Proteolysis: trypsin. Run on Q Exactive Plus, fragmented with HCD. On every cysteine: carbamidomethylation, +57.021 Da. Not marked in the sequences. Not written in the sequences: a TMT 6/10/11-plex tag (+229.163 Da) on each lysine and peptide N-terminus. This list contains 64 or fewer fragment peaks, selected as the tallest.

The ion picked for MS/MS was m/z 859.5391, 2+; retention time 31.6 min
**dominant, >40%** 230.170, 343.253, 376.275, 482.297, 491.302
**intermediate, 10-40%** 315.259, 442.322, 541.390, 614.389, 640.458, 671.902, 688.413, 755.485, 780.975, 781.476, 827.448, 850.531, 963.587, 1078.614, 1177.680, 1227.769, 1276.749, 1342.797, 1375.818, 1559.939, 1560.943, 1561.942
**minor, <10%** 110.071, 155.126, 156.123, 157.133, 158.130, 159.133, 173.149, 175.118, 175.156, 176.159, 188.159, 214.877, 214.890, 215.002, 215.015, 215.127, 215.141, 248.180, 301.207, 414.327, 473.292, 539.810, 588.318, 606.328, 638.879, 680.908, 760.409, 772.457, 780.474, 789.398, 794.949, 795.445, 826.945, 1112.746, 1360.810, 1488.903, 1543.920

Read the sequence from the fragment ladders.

Neutral mass 1717.064 Da (precursor m/z 859.5391, 2+).

The y ladder begins at 19.018 (water plus a proton) and is read from the C-terminus:
y1 376.275: +357.257 = K(+229.16)
y2 491.302: +115.027 = D
y3 606.328: +115.026 = D
y4 963.587: +357.259 = K(+229.16)
y5 1078.614: +115.027 = D
y6 1177.680: +99.066 = V
y7 1276.749: +99.069 = V
y8 1375.818: +99.069 = V
Gap from the last y ion to MH+: 342.25 = L/I with the terminal +229.16

For the b series, read from the N-terminus and start from a proton (1.007):
b1 343.253: +342.246 = L/I with the terminal +229.16
b2 442.322: +99.069 = V
b3 541.390: +99.068 = V
b4 640.458: +99.068 = V
b5 755.485: +115.027 = D
b6 1112.746: +357.261 = K(+229.16)
b7 1227.769: +115.023 = D
b8 1342.797: +115.028 = D
(MH+ - H2O) less the final b ion: 357.26 = K(+229.16)

Peptide: IVVVDKDDK | calculated mass: 1717.059 Da. Note that the steps do not separate L from I.

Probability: 0.99
Identified fragments: 230.170 tag ion, 315.259 a1, 343.253 b1, 376.275 y1, 414.327 a2, 442.322 b2, 473.292 y2-H2O, 482.297 y4^2+, 491.302 y2, 539.810 y5^2+, 541.390 b3, 588.318 y3-H2O, 606.328 y3, 614.389 b7^2+, 638.879 y7^2+, 640.458 b4, 671.902 b8^2+, 688.413 y8^2+, 755.485 b5, 850.531 precursor-H2O^2+, 963.587 y4, 1078.614 y5, 1112.746 b6, 1177.680 y6, 1227.769 b7, 1276.749 y7, 1342.797 b8, 1375.818 y8